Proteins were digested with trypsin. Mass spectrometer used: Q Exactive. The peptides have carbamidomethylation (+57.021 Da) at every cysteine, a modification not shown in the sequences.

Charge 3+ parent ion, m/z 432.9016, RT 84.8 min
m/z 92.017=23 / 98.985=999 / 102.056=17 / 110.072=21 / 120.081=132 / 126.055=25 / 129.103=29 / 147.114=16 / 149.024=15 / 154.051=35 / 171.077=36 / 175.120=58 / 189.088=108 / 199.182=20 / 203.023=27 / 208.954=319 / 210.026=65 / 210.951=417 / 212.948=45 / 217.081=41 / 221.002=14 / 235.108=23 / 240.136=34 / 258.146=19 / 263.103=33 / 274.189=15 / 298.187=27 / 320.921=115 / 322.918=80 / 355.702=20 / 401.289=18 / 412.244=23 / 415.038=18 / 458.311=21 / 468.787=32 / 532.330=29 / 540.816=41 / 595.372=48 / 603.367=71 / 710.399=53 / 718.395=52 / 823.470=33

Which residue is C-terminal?
R, arginine.

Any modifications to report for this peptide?
No, none to report.

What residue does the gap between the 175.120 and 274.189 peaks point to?
Taking the difference yields 99.069, in agreement with valine (V), residue mass 99.068.

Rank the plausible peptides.
SEGSLLDHALVR [high]

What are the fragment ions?
102.056  imm. E
110.072  imm. H
175.120  y1
189.088  a2
217.081  b2
274.189  y2
298.187  y5++
355.702  y6++
412.244  y7++
458.311  y4
468.787  y8++
540.816  y10++
595.372  y5
710.399  y6

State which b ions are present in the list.
b2.

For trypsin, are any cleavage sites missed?
None were missed.